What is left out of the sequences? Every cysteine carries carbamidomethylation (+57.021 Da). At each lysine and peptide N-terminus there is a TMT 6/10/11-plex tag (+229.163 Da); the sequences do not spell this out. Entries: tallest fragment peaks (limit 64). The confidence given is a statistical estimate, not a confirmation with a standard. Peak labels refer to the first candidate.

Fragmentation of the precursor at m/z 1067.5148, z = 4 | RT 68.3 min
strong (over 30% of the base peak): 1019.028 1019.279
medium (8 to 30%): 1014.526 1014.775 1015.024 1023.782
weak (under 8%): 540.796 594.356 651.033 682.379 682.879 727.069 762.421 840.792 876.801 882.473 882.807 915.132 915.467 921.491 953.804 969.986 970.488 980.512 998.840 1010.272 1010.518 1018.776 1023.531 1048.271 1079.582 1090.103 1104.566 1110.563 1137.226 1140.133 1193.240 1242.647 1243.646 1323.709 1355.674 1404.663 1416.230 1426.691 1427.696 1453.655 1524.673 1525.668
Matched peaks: 762.421 y(4)+, 682.379 y(7)++, 915.132 y(17)+++, 594.356 b(3)+, 980.512 b(7)+, 1079.582 b(8)+, 1242.647 b(9)+, 1524.673 b(11)+, 1426.691 b(11)-H3PO4+, 682.879 y(7)++ isotope, 915.467 y(17)+++ isotope, 1243.646 b(9)+ isotope, 1427.696 b(11)-H3PO4+ isotope, 1525.668 b(11)+ isotope
Proposed sequence: NIHNASNVYS(+79.97)DGS(+79.97)NQVVENKDEKDEEQK
How sure: 90%
Not ruled out: none found
Error: +0.2 ppm
Cleavages seen: 7 of 27
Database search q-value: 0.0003
Species: Plasmodium falciparum
Order taken from the database: N1-H3, N4-N7, S10-D11, G12-D21, E22-D24, E25-K28

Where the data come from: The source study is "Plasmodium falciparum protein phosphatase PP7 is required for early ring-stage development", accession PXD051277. Species: Plasmodium falciparum 3D7. Sample conditions: strain: 3D7 DiCre PP7-HA:loxP; material: schizonts (saponin-lysed parasite pellet); medium: RPMI 1640 with Albumax II in human erythrocytes; extract: SMOAC phosphopeptide enrichment, basic reversed-phase fractionation; tmt channels: vehicle (DMSO) vs rapamycin-induced PP7 disruption, 5 each; fraction: fraction 4. Protein cleavage by trypsin. MS2 spectra: CID, acquired on Orbitrap Eclipse.